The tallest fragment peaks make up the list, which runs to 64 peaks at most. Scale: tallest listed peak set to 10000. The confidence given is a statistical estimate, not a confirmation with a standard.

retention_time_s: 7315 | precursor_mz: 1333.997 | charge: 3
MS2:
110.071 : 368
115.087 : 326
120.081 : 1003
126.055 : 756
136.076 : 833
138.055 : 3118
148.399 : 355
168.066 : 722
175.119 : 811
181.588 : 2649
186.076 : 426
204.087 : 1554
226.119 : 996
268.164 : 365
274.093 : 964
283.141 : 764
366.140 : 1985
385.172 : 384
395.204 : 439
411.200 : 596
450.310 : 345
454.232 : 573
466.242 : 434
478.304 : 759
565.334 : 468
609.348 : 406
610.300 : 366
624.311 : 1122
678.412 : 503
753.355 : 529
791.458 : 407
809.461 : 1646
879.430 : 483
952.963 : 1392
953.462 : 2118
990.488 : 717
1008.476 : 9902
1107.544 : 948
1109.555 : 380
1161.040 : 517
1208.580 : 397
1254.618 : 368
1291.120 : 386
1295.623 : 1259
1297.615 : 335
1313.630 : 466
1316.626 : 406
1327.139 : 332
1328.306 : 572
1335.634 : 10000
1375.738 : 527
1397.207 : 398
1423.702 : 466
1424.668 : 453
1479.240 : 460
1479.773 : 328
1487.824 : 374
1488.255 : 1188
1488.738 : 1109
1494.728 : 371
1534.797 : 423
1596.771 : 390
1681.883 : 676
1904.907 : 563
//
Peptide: MPPLGISLPQVELTGFGEAGTPGQQAQSTVPSAEGTAGYR
P(correct): 0.90
Elemental formula: C174H275N47O59S
Share of listed intensity explained: 43%
Protein match: Periaxin (PRX, Q9BXM0)
Protein's organism: Homo sapiens
Neutral mass: 3998.969 Da
Fragment matches: imm F 120.081 | imm Y 136.076 | y1 175.119 | int. PLG 268.164 | int. PGQ 283.141 | int. PSAE 385.172 | y3 395.204 | int. PGQQ 411.200 | int. PQVE 454.232 | y4 466.242 | int. PPLGI 478.304 | int. PPLGIS 565.334 | b6 609.348 | y6 624.311 | y7 753.355 | b8-H2O 791.458 | b8 809.461 | y19 2+ 952.963 | y19 2+ 13C 953.462 | y10 1008.476 | y11 1107.544 | y13 1295.623 | y15 1494.728 | y19 1904.907

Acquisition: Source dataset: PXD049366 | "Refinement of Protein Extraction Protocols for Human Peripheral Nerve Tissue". The sample is from Homo sapiens. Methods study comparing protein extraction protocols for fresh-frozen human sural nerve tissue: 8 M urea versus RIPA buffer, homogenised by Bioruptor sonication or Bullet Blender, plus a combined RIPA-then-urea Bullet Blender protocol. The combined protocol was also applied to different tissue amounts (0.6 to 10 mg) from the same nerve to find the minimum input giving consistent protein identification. Sample conditions: material: sural nerve tissue, fresh frozen; extract: RIPA buffer then 8 M urea, Bullet Blender; dose: 10000 µg tissue. The proteins had been digested by trypsin. The fragmentation method was HCD, and the measurements were made on Orbitrap Eclipse.